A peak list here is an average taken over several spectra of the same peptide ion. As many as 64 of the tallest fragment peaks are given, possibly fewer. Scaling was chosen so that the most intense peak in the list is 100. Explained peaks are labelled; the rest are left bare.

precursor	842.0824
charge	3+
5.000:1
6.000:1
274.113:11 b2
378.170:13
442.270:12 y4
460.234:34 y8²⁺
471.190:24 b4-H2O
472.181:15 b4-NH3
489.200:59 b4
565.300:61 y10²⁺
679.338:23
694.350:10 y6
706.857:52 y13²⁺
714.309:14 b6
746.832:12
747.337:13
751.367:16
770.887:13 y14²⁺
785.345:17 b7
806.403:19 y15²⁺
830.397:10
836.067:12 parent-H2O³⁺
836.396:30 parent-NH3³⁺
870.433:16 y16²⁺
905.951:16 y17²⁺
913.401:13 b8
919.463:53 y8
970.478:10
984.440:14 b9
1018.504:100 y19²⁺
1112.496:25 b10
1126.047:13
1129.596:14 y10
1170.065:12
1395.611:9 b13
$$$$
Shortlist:
- WSSQPQAQAQPADPIPQHDAPVR (very high, 98%)
Modified residues: none
Elemental formula: C110H166N34O35
Intensity explained: 84%
Residues the ladder does not order: W1-S2, S3-Q4, P5-Q6, P11-D13, P14-I15, P16-Q17, H18-D19, A20-R23

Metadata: This one is from Zea mays. Fragmentation was done with CID.